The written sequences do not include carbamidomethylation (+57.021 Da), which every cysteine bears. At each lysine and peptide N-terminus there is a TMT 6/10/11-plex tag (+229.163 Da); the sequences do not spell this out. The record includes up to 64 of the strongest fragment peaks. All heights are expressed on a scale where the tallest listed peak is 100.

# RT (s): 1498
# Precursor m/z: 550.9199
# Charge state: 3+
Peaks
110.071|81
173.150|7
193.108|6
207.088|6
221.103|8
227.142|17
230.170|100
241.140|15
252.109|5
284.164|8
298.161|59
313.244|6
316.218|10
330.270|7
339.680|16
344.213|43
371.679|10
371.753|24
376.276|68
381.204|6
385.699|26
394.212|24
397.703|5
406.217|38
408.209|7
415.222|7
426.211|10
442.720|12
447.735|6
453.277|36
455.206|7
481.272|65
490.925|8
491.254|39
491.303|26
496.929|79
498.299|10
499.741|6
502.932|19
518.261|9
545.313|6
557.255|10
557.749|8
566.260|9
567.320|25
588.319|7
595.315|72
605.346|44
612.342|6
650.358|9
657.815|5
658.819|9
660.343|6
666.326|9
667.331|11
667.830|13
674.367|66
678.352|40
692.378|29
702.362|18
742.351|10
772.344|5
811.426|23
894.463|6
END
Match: NHNM[+15.9949]HS[+79.9663]NDK (0.99)
Molecular formula: C58[13C]8H106N19[15N]2O24PS; Monoisotopic mass: 1649.7387 Da; Error: -0.5 ppm; Explained intensity: 62%; Bonds covered: 8 of 8; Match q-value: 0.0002; Neutral mass: 1649.738 Da; Stretches of unproven order: none
Peak labels: 230.170: cleaved tag, 110.071: immonium H, 595.315: b3, 376.276: y1, 674.367: y4-H3PO4, 481.272: b2, 298.161: b3^2+, 605.346: y3, 344.213: b1, 678.352: b4-CH4SO, 406.217: y5-H3PO4^2+, 453.277: a2, 491.303: y2, 567.320: a3, 811.426: y5-H3PO4, 241.140: b2^2+, 316.218: a1, 742.351: b4, 371.679: b4^2+, 518.261: prec-H3PO4^3+, 588.319: y3-NH3, 455.206: y5^2+, 772.344: y4, 252.109: int(HN)

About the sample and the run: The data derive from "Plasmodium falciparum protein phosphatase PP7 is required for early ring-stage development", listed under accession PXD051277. Sample origin: Plasmodium falciparum 3D7. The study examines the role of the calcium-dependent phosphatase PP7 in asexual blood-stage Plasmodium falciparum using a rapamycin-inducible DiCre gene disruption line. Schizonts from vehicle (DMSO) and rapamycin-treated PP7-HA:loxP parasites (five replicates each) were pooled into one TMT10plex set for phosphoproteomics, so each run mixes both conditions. Recorded for this sample: strain: 3D7 DiCre PP7-HA:loxP; material: schizonts (saponin-lysed parasite pellet); medium: RPMI 1640 with Albumax II in human erythrocytes; extract: SMOAC phosphopeptide enrichment, basic reversed-phase fractionation; tmt channels: vehicle (DMSO) vs rapamycin-induced PP7 disruption, 5 each; fraction: fraction 4. The digestion used trypsin. Spectra were recorded on Orbitrap Eclipse using HCD fragmentation.